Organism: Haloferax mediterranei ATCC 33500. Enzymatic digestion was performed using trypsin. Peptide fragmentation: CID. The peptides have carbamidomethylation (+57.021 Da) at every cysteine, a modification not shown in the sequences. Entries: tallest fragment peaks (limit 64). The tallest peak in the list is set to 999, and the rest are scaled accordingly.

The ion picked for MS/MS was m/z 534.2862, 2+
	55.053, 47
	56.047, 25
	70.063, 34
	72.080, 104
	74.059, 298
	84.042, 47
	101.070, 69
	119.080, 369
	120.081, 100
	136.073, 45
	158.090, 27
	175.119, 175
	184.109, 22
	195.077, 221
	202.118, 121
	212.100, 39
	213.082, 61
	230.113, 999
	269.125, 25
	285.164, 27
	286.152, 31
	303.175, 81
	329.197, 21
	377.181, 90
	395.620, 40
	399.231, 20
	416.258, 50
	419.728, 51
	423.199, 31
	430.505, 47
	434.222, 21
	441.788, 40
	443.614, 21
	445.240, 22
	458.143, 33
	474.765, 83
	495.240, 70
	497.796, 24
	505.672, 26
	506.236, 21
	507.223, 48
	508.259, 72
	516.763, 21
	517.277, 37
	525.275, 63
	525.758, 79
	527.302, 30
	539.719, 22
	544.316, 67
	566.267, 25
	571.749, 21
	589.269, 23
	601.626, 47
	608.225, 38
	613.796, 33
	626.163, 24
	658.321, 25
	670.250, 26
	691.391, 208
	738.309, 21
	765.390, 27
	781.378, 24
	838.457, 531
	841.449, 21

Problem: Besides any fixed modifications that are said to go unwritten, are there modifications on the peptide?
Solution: No modification to report.

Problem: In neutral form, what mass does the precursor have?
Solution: From (m/z − 1.00728) × 2 we get 1066.558 Da.

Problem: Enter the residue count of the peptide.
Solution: It contains 8 residues.

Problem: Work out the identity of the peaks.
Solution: y1 = 175.119, y2 = 303.175, y3 = 416.258, y4 = 544.316, y5 = 691.391, y6 = 838.457, y6^2+ = 419.728, b2 = 230.113, b3 = 377.181, b6 = 765.390, y1-17 = 158.090, y2-18 = 285.164, y2-17 = 286.152, y3-17 = 399.231, y4-17 = 527.302, b2-18 = 212.100, b4-18 = 506.236, b4-17 = 507.223, a1 = 74.059, a2 = 202.118, precursor-18^2+ = 525.275, int. QFF = 423.199, int. FQLQ = 517.277, immonium Q = 101.070, immonium F = 120.081

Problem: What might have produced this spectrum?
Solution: TQFFQLQR
Confidence: confident

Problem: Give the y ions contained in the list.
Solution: y1, y2, y3, y4, y5 and y6.